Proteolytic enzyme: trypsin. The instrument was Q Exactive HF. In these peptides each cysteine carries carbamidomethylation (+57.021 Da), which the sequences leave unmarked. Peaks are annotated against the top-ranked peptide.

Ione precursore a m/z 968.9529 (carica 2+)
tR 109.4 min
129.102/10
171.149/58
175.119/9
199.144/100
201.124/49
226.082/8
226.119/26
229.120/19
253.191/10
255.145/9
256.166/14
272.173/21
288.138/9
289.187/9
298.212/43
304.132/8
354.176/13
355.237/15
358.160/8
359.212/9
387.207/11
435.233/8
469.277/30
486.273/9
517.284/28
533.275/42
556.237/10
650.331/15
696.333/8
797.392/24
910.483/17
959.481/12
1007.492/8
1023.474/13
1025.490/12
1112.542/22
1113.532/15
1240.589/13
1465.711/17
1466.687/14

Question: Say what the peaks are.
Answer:
y1 +R	175.119
y2 +P	272.173
y3 +Y	435.233
y5 +SQ	650.331
y6 +F	797.392
y7 +I	910.483
y8 +D	1025.490
y9 +S	1112.542
y10 +Q	1240.589
y12 +PQ	1465.711
b2 +DI	229.120
b3 +E	358.160
y2-NH3	255.145
y8-H2O	1007.492
a2	201.124
internal-PQQ	354.176
internal-PQQSD	556.237

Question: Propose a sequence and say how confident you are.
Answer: DIENPQQSDIFSQYPR (near certain)

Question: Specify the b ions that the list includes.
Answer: b2 and b3.

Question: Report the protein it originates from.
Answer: Chemotaxis protein (Motility protein A) (motA, B4EYQ5, Proteus mirabilis), residues 100 to 115.